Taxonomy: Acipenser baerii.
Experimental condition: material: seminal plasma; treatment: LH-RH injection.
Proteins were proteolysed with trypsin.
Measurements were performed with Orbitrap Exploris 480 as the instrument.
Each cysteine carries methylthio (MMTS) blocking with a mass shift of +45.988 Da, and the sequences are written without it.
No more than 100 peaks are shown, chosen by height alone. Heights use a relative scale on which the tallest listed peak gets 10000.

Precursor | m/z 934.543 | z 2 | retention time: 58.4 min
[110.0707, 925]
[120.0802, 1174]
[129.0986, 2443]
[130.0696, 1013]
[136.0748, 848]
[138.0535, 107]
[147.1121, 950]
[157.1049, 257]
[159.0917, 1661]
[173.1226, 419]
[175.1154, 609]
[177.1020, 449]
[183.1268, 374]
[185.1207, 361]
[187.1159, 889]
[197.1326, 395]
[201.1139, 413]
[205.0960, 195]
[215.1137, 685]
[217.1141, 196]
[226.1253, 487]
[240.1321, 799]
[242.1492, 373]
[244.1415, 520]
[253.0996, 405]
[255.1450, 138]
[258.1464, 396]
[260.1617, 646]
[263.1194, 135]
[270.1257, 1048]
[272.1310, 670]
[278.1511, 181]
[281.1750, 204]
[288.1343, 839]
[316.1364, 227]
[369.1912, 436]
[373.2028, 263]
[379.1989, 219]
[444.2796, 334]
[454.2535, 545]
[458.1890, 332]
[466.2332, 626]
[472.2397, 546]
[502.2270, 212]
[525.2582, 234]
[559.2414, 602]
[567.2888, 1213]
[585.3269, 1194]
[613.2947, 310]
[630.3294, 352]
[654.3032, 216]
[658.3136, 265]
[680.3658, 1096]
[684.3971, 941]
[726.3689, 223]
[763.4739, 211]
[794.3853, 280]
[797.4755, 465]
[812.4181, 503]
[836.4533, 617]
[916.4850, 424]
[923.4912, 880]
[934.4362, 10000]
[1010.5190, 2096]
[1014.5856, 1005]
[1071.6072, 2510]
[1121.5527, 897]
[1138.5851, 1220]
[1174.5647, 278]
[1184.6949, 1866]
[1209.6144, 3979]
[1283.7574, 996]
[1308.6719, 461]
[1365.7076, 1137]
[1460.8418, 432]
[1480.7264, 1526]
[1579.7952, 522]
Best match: DVEKLVLGPSGTDIALIK
Certainty: 0.90
Mods: none
Molecular formula: C84H146N20O27
Calculated monoisotopic mass: 1867.0666 Da
Share of listed intensity explained: 16%
Protein match: Plasminogen (EOD39_6000, A0A662YZN9)
Protein positions: 739-756
Order not fixed by the main ion series: D1-K4, P9-I17
What each peak is:
y1 147.1121
b4 472.2397
b5 585.3269
b6 684.3971
b7 797.4755
y10 1014.5856
y11 1071.6072
y12 1184.6949
y13 1283.7574